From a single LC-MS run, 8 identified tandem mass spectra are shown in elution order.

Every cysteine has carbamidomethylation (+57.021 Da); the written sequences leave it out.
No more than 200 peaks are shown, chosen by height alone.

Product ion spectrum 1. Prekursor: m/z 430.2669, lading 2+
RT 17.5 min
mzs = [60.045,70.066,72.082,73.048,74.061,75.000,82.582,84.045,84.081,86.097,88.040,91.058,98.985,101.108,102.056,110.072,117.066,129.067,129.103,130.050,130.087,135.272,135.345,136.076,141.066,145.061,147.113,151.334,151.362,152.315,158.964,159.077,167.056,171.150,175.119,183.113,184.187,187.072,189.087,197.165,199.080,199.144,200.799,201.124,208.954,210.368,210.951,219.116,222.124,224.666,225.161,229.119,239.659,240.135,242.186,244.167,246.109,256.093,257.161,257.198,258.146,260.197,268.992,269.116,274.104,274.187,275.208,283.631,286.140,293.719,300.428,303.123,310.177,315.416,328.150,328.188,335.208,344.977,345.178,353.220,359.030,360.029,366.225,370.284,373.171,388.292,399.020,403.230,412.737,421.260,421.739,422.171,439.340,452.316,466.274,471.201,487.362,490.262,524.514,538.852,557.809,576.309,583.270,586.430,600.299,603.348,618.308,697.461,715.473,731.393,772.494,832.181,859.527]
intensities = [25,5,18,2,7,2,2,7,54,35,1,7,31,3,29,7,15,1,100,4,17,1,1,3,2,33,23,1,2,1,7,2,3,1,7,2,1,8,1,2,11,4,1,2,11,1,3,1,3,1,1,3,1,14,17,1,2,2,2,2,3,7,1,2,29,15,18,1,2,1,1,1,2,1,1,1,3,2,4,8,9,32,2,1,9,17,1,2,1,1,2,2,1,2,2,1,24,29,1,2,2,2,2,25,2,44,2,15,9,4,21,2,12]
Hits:
- SGEVVLKK, 0.99
Peaks accounted for:
  60.045 a1
  72.082 imm V
  84.045 imm E-H2O
  84.081 imm K-NH3
  86.097 imm L/I
  101.108 imm K
  102.056 imm E
  117.066 a2
  129.103 y1-H2O
  130.087 y1-NH3
  145.061 b2
  147.113 y1
  246.109 a3
  256.093 b3-H2O
  257.198 y2-H2O
  274.104 b3
  275.208 y2
  286.140 GEV internal
  293.719 y5(2+)
  310.177 EVV-H2O internal
  328.188 EVV internal
  345.178 a4
  370.284 y3-H2O
  373.171 b4
  388.292 y3
  421.260 prec-H2O(2+)
  487.362 y4
  586.430 y5
  697.461 y6-H2O
  715.473 y6
  772.494 y7
  859.527 prec

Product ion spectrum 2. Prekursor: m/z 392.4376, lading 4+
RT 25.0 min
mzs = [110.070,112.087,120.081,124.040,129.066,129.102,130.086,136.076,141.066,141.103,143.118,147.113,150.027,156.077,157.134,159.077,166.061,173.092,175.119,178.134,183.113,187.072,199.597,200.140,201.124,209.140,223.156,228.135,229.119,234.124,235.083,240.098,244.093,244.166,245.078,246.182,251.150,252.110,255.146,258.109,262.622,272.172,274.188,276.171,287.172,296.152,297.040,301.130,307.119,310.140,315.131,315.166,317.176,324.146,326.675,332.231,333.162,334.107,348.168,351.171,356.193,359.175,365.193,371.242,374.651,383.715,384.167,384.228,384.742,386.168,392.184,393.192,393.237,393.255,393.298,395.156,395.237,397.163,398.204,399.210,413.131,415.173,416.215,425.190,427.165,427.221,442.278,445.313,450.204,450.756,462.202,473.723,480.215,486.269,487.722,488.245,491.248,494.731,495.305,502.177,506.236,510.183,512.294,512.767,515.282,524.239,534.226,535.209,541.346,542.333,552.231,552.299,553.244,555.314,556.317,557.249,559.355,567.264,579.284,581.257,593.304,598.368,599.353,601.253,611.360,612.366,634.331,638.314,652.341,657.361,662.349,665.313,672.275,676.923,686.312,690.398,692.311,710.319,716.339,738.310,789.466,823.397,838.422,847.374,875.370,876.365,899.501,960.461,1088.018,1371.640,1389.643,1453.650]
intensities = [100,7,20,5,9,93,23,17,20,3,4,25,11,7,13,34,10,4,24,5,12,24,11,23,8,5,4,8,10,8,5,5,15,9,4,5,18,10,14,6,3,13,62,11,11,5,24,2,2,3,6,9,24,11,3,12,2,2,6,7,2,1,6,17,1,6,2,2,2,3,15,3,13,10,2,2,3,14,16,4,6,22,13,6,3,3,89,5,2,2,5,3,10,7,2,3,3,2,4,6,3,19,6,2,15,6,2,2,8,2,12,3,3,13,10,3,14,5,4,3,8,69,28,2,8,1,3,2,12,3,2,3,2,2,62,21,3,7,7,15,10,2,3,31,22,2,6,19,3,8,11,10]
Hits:
- LHNYHWHVEGM[+15.9949]K, 0.99
Source protein: Antigen TyF1 (FUT82_14230, A0A0B7GSH7)
Peaks accounted for:
  110.070 imm H
  129.102 y1-H2O
  130.086 y1-NH3
  136.076 imm Y
  147.113 y1
  223.156 a2
  251.150 b2
  287.172 y3-CH4SO
  333.162 b5(2+)
  348.168 b3-NH3
  351.171 y3
  365.193 b3
  416.215 y4-CH4SO
  462.202 y4-H2O
  480.215 y4
  494.731 b7(2+)
  515.282 y5-CH4SO
  579.284 y5
  652.341 y6-CH4SO
  665.313 b5
  716.339 y6
  838.422 y7-CH4SO
  1389.643 y11-CH4SO
  1453.650 y11
Apparently also in the isolation window: AGEQVMNIGKK (3+), giving b2 129.066, b3 258.109, y3 332.231, b4 386.168, y4 445.313, y5 559.355, y6 690.398, y7 789.466

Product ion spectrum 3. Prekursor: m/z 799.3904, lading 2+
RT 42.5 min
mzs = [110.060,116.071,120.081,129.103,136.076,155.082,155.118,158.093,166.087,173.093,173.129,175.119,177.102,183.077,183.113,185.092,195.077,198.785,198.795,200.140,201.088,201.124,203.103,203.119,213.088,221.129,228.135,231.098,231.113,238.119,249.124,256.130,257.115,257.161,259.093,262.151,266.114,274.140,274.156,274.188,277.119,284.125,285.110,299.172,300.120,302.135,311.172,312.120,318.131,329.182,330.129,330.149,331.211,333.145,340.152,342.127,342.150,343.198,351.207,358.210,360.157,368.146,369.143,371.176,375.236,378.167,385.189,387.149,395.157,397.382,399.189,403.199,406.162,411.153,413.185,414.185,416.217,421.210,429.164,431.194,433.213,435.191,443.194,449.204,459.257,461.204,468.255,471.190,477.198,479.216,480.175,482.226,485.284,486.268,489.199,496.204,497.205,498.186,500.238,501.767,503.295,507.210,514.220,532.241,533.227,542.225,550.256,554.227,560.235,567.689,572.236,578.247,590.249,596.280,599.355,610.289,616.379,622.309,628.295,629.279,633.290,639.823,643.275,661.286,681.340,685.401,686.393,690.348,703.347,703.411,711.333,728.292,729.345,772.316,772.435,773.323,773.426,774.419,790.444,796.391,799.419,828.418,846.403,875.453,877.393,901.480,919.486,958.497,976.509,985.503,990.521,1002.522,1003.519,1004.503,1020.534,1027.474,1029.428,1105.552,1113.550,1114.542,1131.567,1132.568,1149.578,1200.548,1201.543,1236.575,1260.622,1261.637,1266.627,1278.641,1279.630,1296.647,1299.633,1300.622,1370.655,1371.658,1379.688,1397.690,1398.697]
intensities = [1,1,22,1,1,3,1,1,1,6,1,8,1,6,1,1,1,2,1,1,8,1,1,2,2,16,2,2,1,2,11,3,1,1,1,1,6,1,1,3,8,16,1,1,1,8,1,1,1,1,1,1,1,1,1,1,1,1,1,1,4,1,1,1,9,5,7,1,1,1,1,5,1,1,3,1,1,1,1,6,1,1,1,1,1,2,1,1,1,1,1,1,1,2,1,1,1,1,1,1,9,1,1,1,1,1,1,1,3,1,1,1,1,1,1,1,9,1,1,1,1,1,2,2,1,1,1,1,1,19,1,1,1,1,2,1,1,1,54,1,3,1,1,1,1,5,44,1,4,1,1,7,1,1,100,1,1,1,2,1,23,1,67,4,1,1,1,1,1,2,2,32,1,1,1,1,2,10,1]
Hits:
- EATFETESSLQTVR, 0.99
Source protein: Uncharacterized protein (FUT82_04485, A0A0B7GW31)
Peaks accounted for:
  120.081 imm F
  158.093 y1-NH3
  173.093 a2
  173.129 SL-CO internal
  175.119 y1
  183.077 b2-H2O
  183.113 SL-H2O internal
  201.088 b2
  201.124 SL internal
  203.103 ET-CO internal
  213.088 ET-H2O internal
  221.129 TF-CO internal
  231.098 ET internal
  231.113 TF-H2O internal
  249.124 TF internal
  257.161 y2-NH3
  274.140 a3
  274.188 y2
  277.119 FE internal
  284.125 b3-H2O
  300.120 TES-H2O internal
  302.135 b3
  311.172 SLQ-H2O internal
  318.131 TES internal
  329.182 SLQ internal
  343.198 LQT internal
  358.210 y3-NH3
  360.157 TFE-H2O internal
  375.236 y3
  378.167 TFE internal
  416.217 SSLQ internal
  421.210 a4
  431.194 b4-H2O
  449.204 b4
  479.216 TFET internal
  485.284 y4-H2O
  486.268 y4-NH3
  501.767 y9-H2O(2+)
  503.295 y4
  507.210 FETE internal
  560.235 b5-H2O
  578.247 b5
  599.355 y5-NH3
  616.379 y5
  639.823 y11-H2O(2+)
  661.286 b6-H2O
  685.401 y6-H2O
  690.348 y12-H2O(2+)
  703.411 y6
  772.435 y7-H2O
  790.444 y7
  901.480 y8-H2O
  919.486 y8
  1002.522 y9-H2O
  1003.519 y9-H2O isotope
  1020.534 y9
  1131.567 y10-H2O
  1132.568 y10-H2O isotope
  1149.578 y10
  1278.641 y11-H2O
  1296.647 y11
  1379.688 y12-H2O
  1397.690 y12
  1398.697 y12 isotope

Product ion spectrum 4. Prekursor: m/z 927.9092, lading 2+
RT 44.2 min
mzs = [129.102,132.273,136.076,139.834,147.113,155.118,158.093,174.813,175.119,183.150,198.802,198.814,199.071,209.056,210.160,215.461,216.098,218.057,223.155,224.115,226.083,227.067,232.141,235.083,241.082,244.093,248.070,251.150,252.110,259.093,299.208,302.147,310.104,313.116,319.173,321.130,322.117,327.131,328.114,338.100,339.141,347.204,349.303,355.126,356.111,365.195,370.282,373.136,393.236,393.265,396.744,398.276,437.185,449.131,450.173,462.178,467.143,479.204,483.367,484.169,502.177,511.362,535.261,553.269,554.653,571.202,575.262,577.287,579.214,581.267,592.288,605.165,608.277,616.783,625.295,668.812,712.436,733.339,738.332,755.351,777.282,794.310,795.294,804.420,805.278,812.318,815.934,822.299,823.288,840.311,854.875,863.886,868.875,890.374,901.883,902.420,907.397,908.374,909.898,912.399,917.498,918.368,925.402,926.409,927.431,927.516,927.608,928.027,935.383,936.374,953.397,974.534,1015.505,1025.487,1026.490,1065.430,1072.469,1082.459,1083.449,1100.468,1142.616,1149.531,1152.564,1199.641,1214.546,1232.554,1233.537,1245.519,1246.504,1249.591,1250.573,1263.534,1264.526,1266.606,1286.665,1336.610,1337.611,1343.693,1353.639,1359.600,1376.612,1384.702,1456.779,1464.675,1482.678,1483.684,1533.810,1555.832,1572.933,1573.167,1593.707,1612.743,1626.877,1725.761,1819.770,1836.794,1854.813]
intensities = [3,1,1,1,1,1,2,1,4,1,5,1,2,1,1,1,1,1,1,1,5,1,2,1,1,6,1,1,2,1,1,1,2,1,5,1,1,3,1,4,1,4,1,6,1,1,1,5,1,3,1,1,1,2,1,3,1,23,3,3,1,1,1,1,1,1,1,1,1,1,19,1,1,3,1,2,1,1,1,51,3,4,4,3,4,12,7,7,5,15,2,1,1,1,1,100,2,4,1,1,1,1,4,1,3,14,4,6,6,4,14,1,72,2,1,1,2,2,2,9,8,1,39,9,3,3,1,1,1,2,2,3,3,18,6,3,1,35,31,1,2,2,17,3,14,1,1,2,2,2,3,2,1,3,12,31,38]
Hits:
- ENEESNHLFYICSGR, 0.99
Source protein: Cyclic nucleotide-binding domain protein (FUT82_04460, A0A0B7GSZ0)
Peaks accounted for:
  136.076 imm Y
  158.093 y1-NH3
  175.119 y1
  216.098 a2
  223.155 HL-CO internal
  224.115 NH-CO internal
  226.083 b2-H2O
  227.067 b2-NH3
  232.141 y2
  241.082 EE-H2O internal
  244.093 b2
  248.070 CS internal
  251.150 HL internal
  252.110 NH internal
  259.093 EE internal
  302.147 y3-NH3
  319.173 y3
  321.130 SNH-H2O internal
  339.141 SNH internal
  355.126 b3-H2O
  356.111 b3-NH3
  365.195 NHL internal
  373.136 b3
  437.185 YIC internal
  462.178 y4-NH3
  479.204 y4
  484.169 b4-H2O
  502.177 b4
  571.202 b5-H2O
  575.262 y5-NH3
  592.288 y5
  625.295 y10-NH3(2+)
  668.812 y11-NH3(2+)
  738.332 y6-NH3
  755.351 y6
  812.318 a7
  822.299 b7-H2O
  823.288 b7-NH3
  840.311 b7
  854.875 y14-NH3(2+)
  902.420 y7
  925.402 a8
  926.409 a8 isotope
  935.383 b8-H2O
  936.374 b8-NH3
  953.397 b8
  1015.505 y8
  1072.469 a9
  1082.459 b9-H2O
  1083.449 b9-NH3
  1100.468 b9
  1152.564 y9
  1245.519 b10-H2O
  1246.504 b10-NH3
  1249.591 y10-NH3
  1263.534 b10
  1264.526 b10 isotope
  1266.606 y10
  1336.610 y11-NH3
  1337.611 y11-NH3 isotope
  1353.639 y11
  1376.612 b11
  1464.675 y12-H2O
  1482.678 y12
  1483.684 y12 isotope
  1593.707 y13-H2O
  1725.761 y14
  1854.813 prec
Apparently also in the isolation window: KVAVIGSGPAGLTVAADTAR (2+), giving b3 299.208, y3 347.204, b4 398.276, b5 511.362, b8 712.436, y8 804.420, y10 974.534, y12 1142.616, y13 1199.641, y14 1286.665, y15 1343.693, y16 1456.779, y18 1626.877

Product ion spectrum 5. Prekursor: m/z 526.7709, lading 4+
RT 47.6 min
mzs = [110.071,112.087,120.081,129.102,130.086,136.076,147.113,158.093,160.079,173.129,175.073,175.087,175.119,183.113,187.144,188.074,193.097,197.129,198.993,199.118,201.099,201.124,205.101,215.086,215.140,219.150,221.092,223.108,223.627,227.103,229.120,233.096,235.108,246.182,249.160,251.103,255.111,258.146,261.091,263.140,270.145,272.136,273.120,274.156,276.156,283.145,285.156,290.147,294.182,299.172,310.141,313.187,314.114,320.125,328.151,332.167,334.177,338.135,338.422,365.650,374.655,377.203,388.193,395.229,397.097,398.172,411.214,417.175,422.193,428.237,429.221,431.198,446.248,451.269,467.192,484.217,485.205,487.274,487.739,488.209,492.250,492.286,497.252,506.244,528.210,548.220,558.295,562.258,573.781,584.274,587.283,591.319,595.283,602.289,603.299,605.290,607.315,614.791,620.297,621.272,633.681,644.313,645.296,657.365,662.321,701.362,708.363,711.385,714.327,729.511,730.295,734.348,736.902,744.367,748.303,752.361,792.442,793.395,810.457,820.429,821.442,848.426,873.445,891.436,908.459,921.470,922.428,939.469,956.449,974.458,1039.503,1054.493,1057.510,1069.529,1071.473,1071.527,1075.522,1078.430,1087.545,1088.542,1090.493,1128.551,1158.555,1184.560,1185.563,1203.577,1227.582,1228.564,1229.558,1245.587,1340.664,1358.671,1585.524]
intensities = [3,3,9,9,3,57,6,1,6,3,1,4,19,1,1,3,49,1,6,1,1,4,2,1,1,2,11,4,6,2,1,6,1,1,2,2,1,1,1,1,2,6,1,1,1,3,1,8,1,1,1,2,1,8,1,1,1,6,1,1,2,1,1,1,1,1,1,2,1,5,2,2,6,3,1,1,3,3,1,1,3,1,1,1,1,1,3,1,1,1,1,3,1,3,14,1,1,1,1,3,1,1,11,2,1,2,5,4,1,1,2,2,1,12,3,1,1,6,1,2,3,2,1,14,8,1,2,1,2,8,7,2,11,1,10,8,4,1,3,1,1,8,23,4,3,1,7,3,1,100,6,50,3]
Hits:
- EEHQSHLITAILEPETEK, 0.90
Source protein: 2-aminoethylphosphonate--pyruvate transaminase (FUT82_08635, A0A0B7GPP9)
Peaks accounted for:
  110.071 imm H
  129.102 y1-H2O
  130.086 y1-NH3
  147.113 y1
  258.146 y2-H2O
  276.156 y2
  365.650 b6-H2O(2+)
  374.655 b6(2+)
  377.203 y3
  422.193 b7-H2O(2+)
  431.198 b7(2+)
  487.739 b8(2+)
  506.244 y4
  573.781 b10(2+)
  603.299 y5
  714.327 y6-H2O
  730.295 b6-H2O
  748.303 b6
  1057.510 b9-H2O
  1075.522 b9
  1128.551 b10-H2O
Apparently also in the isolation window: GYISSYFVTDRDR (3+), giving y1 175.119, b2 221.092, y2 290.147, b3 334.177, y3 446.248, y5 662.321, y7 908.459, y8 1071.527, y9 1158.555, y10 1245.587, y11 1358.671

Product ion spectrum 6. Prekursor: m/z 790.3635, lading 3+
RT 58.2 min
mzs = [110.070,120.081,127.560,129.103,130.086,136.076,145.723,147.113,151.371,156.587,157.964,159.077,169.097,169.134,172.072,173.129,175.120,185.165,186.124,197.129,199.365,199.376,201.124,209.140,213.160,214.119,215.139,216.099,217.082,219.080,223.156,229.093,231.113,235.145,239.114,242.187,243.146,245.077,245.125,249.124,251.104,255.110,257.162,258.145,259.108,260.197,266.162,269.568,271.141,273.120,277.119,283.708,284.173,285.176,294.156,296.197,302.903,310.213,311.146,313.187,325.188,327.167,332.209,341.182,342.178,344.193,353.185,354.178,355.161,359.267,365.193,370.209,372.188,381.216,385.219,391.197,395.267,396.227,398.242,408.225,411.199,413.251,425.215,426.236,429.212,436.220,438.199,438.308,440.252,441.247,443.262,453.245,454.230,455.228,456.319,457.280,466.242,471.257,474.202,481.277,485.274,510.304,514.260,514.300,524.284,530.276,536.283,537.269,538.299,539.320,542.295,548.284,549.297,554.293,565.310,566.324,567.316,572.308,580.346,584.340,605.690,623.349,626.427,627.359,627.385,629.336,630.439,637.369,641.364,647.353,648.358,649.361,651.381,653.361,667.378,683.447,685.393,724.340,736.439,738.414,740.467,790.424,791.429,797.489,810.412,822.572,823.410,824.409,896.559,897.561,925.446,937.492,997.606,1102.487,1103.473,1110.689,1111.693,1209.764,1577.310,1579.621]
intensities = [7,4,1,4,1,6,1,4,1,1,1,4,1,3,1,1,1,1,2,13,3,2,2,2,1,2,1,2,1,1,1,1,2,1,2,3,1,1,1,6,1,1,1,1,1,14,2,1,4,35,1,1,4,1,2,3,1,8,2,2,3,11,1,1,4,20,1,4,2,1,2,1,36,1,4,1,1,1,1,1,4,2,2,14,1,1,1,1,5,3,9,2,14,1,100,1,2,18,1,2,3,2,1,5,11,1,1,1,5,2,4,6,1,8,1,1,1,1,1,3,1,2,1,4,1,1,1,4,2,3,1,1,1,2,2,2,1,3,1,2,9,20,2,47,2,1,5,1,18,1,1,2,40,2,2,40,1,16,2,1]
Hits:
- EFSQIHVIDEDMDYVYTHK, 0.90
Source protein: ABC transporter, solute-binding protein (FUT82_08720, A0A0B7GSH4)
Peaks accounted for:
  110.070 imm H
  120.081 imm F
  129.103 y1-H2O
  130.086 y1-NH3
  136.076 imm Y
  147.113 y1
  249.124 a2
  259.108 b2-H2O
  266.162 y2-H2O
  277.119 b2
  284.173 y2
  285.176 y2 isotope
  385.219 y3
  474.202 b4-H2O
  530.276 y4-H2O
  548.284 y4
  629.336 y5-H2O
  647.353 y5
  648.358 y5 isotope
  649.361 y5 2nd isotope
  724.340 b6-H2O
  810.412 y6
  823.410 b7-H2O
  824.409 b7-H2O isotope
  925.446 y7
  937.492 b8-NH3
  1103.473 b18-NH3(2+)
Apparently also in the isolation window: TGNVVITVGGGGIPVIK (2+), giving b2 159.077, y2 260.197, b3 273.120, y3 359.267, b4 372.188, y4 456.319, b5 471.257, b6 584.340, y6 626.427, y7 683.447, b7 685.393, y8 740.467, y9 797.489, y10 896.559, y11 997.606, y12 1110.689, y13 1209.764

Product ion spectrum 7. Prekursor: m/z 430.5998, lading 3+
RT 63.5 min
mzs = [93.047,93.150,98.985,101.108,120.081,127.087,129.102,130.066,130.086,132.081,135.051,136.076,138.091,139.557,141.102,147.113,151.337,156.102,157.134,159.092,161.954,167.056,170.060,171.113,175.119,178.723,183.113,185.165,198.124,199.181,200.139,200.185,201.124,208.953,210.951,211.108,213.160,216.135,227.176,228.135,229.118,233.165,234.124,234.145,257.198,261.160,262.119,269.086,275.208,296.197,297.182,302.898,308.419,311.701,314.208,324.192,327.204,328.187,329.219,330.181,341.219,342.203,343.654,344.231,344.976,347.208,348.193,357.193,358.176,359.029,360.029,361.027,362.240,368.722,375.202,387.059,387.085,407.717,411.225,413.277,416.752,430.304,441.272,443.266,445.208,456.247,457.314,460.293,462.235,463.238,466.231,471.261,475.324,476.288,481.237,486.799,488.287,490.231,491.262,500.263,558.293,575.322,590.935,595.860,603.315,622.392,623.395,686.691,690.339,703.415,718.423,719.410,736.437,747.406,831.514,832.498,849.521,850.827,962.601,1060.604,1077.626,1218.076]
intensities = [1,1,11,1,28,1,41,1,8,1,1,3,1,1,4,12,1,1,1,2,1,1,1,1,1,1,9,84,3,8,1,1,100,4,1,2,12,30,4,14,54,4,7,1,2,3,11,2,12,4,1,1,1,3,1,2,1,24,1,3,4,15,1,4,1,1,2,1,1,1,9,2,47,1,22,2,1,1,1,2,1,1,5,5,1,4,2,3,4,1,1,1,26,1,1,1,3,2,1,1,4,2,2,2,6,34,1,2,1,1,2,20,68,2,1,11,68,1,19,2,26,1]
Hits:
- VIDLLNFISKK, 0.99
Peaks accounted for:
  101.108 imm K
  120.081 imm F
  129.102 y1-H2O
  130.086 y1-NH3
  147.113 y1
  183.113 IS-H2O internal
  185.165 a2
  198.124 SK-H2O internal
  199.181 LL-CO internal
  200.139 LN-CO internal
  200.185 LL-CO internal isotope
  201.124 IS internal
  213.160 b2
  216.135 SK internal
  227.176 LL internal
  228.135 LN internal
  229.118 ID internal
  233.165 FI-CO internal
  234.124 NF-CO internal
  257.198 y2-H2O
  261.160 FI internal
  262.119 NF internal
  275.208 y2
  311.701 y5(2+)
  328.187 b3
  329.219 ISK internal
  330.181 FIS-H2O internal
  341.219 LLN internal
  342.203 IDL internal
  344.231 y3-H2O
  348.193 FIS internal
  362.240 y3
  368.722 y6(2+)
  375.202 LNF internal
  413.277 a4
  416.752 y7-NH3(2+)
  441.272 b4
  456.247 DLLN internal
  457.314 y4-H2O
  462.235 NFIS internal
  463.238 NFIS internal isotope
  475.324 y4
  476.288 FISK internal
  488.287 LLNF internal
  595.860 y10(2+)
  622.392 y5
  623.395 y5 isotope
  718.423 y6-H2O
  719.410 y6-NH3
  736.437 y6
  831.514 y7-H2O
  832.498 y7-NH3
  849.521 y7
  962.601 y8
  1060.604 y9-NH3
  1077.626 y9

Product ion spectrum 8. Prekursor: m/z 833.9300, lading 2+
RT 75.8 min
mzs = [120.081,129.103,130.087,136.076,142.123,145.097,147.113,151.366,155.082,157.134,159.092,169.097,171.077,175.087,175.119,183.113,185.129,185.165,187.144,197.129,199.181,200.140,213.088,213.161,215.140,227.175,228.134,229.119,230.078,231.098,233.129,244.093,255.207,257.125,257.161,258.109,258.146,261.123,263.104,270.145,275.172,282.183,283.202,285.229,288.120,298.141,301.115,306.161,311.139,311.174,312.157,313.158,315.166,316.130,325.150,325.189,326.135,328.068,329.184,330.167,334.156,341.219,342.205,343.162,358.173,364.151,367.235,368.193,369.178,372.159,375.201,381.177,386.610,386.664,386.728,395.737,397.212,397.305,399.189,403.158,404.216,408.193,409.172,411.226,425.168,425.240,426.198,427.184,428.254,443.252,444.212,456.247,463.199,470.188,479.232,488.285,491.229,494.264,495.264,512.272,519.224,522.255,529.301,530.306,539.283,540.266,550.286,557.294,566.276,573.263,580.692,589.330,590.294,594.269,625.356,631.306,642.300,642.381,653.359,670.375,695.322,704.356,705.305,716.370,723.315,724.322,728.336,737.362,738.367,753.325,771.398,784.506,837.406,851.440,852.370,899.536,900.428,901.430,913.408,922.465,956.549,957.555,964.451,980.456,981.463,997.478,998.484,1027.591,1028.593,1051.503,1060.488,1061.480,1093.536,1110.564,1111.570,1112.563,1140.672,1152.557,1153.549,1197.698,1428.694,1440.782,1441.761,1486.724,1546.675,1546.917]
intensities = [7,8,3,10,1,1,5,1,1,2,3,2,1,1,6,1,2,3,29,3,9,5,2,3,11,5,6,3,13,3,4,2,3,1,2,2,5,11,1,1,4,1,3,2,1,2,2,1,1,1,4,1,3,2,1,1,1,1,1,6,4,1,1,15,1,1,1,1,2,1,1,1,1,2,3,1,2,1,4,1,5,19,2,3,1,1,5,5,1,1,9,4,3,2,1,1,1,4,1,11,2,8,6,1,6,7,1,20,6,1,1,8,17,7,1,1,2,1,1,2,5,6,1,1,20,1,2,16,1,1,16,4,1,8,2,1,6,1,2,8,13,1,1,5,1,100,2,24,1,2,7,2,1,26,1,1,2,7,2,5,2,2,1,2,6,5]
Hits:
- TLDNLIPYFWEQK, 0.99
Peaks accounted for:
  120.081 imm F
  129.103 y1-H2O
  130.087 y1-NH3
  136.076 imm Y
  147.113 y1
  159.092 imm W
  187.144 a2
  197.129 b2-H2O
  199.181 LI-CO internal
  200.140 NL-CO internal
  215.140 b2
  227.175 LI internal
  228.134 NL internal
  229.119 LD internal
  230.078 DN internal
  233.129 PY-CO internal
  257.161 y2-H2O
  258.109 EQ internal
  258.146 y2-NH3
  261.123 PY internal
  275.172 y2
  306.161 FW-CO internal
  311.139 YF internal
  312.157 b3-H2O
  313.158 b3-H2O isotope
  316.130 WE internal
  330.167 b3
  334.156 FW internal
  341.219 NLI internal
  343.162 LDN internal
  404.216 y3
  408.193 PYF internal
  426.198 b4-H2O
  427.184 b4-NH3
  444.212 b4
  456.247 LDNL internal
  463.199 FWE internal
  529.301 a5
  530.306 a5 isotope
  539.283 b5-H2O
  540.266 b5-NH3
  557.294 b5
  573.263 y4-NH3
  590.294 y4
  594.269 PYFW internal
  642.381 a6
  670.375 b6
  723.315 PYFWE internal
  724.322 PYFWE internal isotope
  737.362 y5
  738.367 y5 isotope
  900.428 y6
  901.430 y6 isotope
  980.456 y7-NH3
  981.463 y7-NH3 isotope
  997.478 y7
  998.484 y7 isotope
  1093.536 y8-NH3
  1110.564 y8
  1111.570 y8 isotope

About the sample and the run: Experimental condition: organism: Treponema phagedenis; material: cell pellet. Digestion protease: trypsin. MS used: Q Exactive.